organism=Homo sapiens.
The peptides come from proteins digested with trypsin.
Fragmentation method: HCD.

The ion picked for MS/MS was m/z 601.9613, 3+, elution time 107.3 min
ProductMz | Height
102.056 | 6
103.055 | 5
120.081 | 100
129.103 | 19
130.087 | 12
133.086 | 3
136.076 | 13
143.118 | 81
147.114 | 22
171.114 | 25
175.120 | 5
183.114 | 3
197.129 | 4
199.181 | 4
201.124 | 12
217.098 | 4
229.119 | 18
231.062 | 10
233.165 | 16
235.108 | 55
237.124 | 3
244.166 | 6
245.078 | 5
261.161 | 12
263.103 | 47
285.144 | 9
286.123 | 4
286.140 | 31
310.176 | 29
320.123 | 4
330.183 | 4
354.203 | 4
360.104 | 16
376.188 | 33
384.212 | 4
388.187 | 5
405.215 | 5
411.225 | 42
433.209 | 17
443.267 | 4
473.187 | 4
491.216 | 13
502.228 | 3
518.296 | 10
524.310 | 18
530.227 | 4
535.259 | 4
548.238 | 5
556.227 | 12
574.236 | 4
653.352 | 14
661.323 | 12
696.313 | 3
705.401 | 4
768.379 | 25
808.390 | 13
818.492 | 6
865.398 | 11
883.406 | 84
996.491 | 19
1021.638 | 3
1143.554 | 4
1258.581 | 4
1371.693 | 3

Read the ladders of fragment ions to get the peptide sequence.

Precursor record: m/z 601.9613 | charge 3+ | neutral mass 1802.862 Da.

The y series goes from the C-terminus, and its starting value is water plus a proton (19.018):
y1 147.114: +128.096 = K
y2 310.176: +163.062 = Y
y3 411.225: +101.049 = T
y4 524.310: +113.085 = L/I
y5 653.352: +129.042 = E
y6 768.379: +115.027 = D
y7 883.406: +115.027 = D
y8 996.491: +113.085 = L/I
y9 1143.554: +147.063 = F
y10 1258.581: +115.027 = D
Spacing between the final y ion and MH+: 545.29 = an unresolved gap

b ions, from the N-terminus, starting at a proton (1.007):
b2 171.114: +170.107 = a gap that could be A + V, or G + L/I
b3 286.140: +115.026 = D
b4 433.209: +147.069 = F
b6 661.323: +228.114 = a gap that could be D + L/I, or E + V
b7 808.390: +147.067 = F

b 433.209 plus y 1258.581 differs from the neutral mass plus two protons by 113.09 = L/I

These steps get as far as (170.107 Da)DFLDFLDDELTYK, leaving the gaps open. I and L are not distinguished.

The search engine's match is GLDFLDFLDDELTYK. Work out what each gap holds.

Gap 170.107 -> GL (170.106)
Calculated mass 1802.861 Da; observed 1802.862 Da.

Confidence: near certain
Peak labels: 102.06 (imm(E)) | 120.08 (imm(F)) | 129.10 (y1-H2O) | 130.09 (y1-NH3) | 136.08 (imm(Y)) | 143.12 (a2) | 147.11 (y1) | 171.11 (b2) | 201.12 (internal-LD-CO) | 229.12 (internal-LD) | 231.06 (internal-DD) | 233.17 (internal-FL-CO) | 235.11 (internal-DF-CO) | 245.08 (internal-DE) | 261.16 (internal-FL) | 263.10 (internal-DF) | 286.14 (b3) | 310.18 (y2) | 360.10 (internal-DDE) | 376.19 (internal-LDF) | 405.22 (a4) | 411.23 (y3) | 433.21 (b4) | 473.19 (internal-LDDE) | 491.22 (internal-DFLD) | 524.31 (y4) | 653.35 (y5) | 661.32 (b6) | 768.38 (y6) | 808.39 (b7) | 865.40 (y7-H2O) | 883.41 (y7) | 996.49 (y8) | 1143.55 (y9) | 1258.58 (y10)